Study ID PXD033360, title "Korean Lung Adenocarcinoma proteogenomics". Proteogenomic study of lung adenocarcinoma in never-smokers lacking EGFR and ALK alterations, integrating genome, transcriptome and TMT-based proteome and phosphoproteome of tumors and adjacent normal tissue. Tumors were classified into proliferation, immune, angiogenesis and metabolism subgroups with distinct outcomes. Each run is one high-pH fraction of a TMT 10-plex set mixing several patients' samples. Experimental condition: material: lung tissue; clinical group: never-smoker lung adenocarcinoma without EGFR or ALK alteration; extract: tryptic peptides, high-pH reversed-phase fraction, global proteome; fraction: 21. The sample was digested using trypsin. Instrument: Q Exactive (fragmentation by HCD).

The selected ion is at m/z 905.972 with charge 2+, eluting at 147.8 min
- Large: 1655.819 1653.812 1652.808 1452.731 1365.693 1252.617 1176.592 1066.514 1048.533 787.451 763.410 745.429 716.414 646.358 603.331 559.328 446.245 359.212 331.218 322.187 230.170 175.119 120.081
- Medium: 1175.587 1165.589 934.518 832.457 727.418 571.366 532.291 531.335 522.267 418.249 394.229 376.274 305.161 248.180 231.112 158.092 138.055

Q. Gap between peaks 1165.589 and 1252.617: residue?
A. The match is serine (S): gap 87.028, residue mass 87.032.

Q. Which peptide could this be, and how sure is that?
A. {"[TMT6plex]-ESISVSSEQLAQ[Deamidated]FR": 0.98}

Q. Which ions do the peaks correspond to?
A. 120.081 (Imm-F), 158.092 (y1-NH3), 175.119 (y1), 230.170 (cleaved tag), 305.161 (y2-NH3), 322.187 (y2), 331.218 (a1), 359.212 (b1), 418.249 (a2), 446.245 (b2), 522.267 (y4), 531.335 (a3), 559.328 (b3), 646.358 (b4), 727.418 (b5-H2O), 745.429 (b5), 763.410 (y6), 832.457 (b6), 1048.533 (b8), 1066.514 (y9), 1165.589 (y10), 1176.592 (b9), 1252.617 (y11), 1365.693 (y12), 1452.731 (y13)

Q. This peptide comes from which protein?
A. Carbonic anhydrase 1 (CA1, P00915), residues 215 to 228.

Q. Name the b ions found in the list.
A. b1, b2, b3, b4, b5, b6, b8 and b9.

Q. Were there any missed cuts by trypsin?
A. Count: 0.

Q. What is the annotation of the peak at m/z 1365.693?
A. That peak, m/z 1365.693, is y12: the last 12 residues (ISVSSEQLAQFR), charge 1+.